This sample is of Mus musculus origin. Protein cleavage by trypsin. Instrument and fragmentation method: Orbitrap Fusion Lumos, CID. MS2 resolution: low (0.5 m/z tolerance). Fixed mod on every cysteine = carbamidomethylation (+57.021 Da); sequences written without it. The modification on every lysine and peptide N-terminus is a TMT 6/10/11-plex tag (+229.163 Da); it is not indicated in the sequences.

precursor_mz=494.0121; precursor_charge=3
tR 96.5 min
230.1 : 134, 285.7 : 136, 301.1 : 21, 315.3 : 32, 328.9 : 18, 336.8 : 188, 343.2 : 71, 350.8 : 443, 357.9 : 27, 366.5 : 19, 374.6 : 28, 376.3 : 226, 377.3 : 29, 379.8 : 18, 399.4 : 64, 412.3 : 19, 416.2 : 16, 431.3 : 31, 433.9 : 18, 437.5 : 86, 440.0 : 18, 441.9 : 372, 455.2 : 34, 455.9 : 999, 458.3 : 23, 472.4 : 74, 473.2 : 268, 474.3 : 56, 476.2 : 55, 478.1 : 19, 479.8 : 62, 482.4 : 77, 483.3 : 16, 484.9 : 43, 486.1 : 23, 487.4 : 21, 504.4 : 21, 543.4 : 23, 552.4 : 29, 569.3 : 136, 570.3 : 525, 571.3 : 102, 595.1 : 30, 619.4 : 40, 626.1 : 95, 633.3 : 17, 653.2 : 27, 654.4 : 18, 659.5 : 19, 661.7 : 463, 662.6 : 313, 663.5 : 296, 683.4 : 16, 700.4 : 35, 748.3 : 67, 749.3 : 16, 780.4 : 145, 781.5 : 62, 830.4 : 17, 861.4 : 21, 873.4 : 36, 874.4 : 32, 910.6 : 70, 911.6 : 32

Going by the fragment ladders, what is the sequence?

Precursor m/z 494.0121, charge 3+, neutral mass 1479.014 Da.

y series, read from the C-terminus, beginning at water plus a proton (19.018):
y1 376.3: +357.3 = K(+229.16)
y2 473.2: +96.9 = P
y3 570.3: +97.1 = P
y4 683.4: +113.1 = L/I
y5 780.4: +97.0 = P
Between the last y ion and the whole peptide (MH+): 699.6 = tentatively K(+229.16) + L/I, after taking off the terminal +229.16, order unknown

b ladder, read from the N-terminal end, beginning with a proton (1.007):
b1 343.2: +342.2 = L/I with the terminal +229.16
b2 700.4: +357.2 = K(+229.16)
b4 910.6: +210.2 = tentatively L/I + P, order unknown
MH+ minus water minus the last b ion: 551.4 = residues left unassigned

The matching sequence is LKPLPPK, which has a calculated mass of 1479.016 Da. The mass differences alone cannot distinguish L from I.

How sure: 99%
Assignments: b4++ 455.9, y3 570.3, b2++ 350.8, y2 473.2, y1 376.3, y5 780.4, y3++ 285.7, y6++ 569.3, y3 M+1 571.3, b1 343.2, b4 910.6, y5 M+1 781.5, y2 M+1 474.3, b2 700.4, b4 M+1 911.6, y1 M+1 377.3, b5++ 504.4, y4 683.4